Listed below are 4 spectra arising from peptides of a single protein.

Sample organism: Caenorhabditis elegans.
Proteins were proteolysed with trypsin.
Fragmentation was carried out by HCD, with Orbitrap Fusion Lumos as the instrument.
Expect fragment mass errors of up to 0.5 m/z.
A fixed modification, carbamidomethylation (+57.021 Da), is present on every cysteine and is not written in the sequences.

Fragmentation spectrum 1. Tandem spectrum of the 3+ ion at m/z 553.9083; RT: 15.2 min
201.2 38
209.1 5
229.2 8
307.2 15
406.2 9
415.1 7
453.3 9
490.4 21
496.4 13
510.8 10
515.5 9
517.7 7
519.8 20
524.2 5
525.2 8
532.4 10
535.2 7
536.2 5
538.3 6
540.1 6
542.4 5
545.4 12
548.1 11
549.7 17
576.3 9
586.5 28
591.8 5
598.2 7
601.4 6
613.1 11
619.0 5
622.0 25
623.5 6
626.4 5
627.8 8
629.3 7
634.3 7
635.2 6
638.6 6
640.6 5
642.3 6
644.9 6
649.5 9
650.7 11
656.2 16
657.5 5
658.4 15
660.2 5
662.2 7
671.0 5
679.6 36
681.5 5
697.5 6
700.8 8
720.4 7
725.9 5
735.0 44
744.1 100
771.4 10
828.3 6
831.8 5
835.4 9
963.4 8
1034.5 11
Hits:
  [Acetyl]-MEDAHAKDANEVCK (prob. 0.99)
Explained peaks:
  307.2 y2
  406.2 y3
  535.2 y4
  720.4 y6
  835.4 y7
  963.4 y8
  1034.5 y9
  517.7 y9++
  586.5 y10++
  622.0 y11++
  679.6 y12++
  453.3 y12+++
  744.1 y13++
  496.4 y13+++
  627.8 b11++
  735.0 y13-H2O++
  548.1 precursor-H2O+++

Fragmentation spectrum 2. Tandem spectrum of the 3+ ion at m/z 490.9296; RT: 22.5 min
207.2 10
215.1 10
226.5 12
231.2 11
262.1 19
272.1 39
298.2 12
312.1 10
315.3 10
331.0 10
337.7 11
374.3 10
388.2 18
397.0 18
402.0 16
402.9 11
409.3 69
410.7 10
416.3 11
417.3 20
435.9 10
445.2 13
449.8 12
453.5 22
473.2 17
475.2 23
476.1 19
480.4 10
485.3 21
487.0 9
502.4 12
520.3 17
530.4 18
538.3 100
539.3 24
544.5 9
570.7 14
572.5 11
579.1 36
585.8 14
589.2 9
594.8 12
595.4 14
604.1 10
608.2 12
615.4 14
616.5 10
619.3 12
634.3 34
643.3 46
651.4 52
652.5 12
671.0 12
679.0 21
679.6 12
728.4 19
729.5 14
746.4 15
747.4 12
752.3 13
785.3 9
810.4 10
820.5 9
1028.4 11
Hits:
  WKKEFTLEFSR (prob. 0.99)
Explained peaks:
  262.1 y2
  409.3 y3
  538.3 y4
  651.4 y5
  752.3 y6
  1028.4 y8
  579.1 y9++
  643.3 y10++
  315.3 b2
  572.5 b4
  820.5 b6
  410.7 b6++
  520.3 y4-H2O
  485.3 precursor-H2O+++
  539.3 y4 isotope
  652.5 y5 isotope

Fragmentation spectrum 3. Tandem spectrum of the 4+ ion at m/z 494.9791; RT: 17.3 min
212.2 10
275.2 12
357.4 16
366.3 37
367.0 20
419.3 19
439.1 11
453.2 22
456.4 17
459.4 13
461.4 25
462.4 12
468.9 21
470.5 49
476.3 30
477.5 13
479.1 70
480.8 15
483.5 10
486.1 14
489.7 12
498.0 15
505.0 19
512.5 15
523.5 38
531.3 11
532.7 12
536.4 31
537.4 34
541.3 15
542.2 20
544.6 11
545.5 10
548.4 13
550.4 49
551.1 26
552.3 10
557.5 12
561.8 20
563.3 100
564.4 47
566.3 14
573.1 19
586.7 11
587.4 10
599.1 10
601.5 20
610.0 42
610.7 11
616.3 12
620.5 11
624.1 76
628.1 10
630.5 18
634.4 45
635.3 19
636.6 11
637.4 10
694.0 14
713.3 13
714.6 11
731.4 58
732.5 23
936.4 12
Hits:
  DRKSMSAYCFPASGGSGAK (prob. 0.99)
Explained peaks:
  275.2 y3
  419.3 y5
  476.3 y6
  563.3 y7
  634.4 y8
  731.4 y9
  366.3 y9++
  601.5 y12++
  470.5 b8++
  550.4 b9++
  624.1 b10++
  564.4 y7 isotope
  635.3 y8 isotope
  732.5 y9 isotope

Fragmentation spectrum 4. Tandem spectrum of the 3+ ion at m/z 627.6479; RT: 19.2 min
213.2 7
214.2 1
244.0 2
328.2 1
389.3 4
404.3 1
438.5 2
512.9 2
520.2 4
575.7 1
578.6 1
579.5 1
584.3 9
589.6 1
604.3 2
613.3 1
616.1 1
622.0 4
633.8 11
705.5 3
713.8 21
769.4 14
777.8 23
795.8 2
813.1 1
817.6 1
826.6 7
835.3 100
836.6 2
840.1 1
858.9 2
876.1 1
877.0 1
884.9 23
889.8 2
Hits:
  IVDQCVQYGTGRDTLR (prob. 0.99)
Explained peaks:
  389.3 y3
  520.2 y9++
  633.8 y11++
  713.8 y12++
  777.8 y13++
  835.3 y14++
  884.9 y15++
  213.2 b2
  584.3 y10++ or y15-H2O+++
  622.0 precursor-H2O+++

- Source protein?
  Calcium-transporting ATPase (sca-1, G5EEK8).

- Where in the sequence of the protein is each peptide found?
  MEDAHAKDANEVCK (1-14), WKKEFTLEFSR (483-493), DRKSMSAYCFPASGGSGAK (494-512), IVDQCVQYGTGRDTLR (546-561).

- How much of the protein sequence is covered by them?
  6% of the protein: 60 of 1059 residues.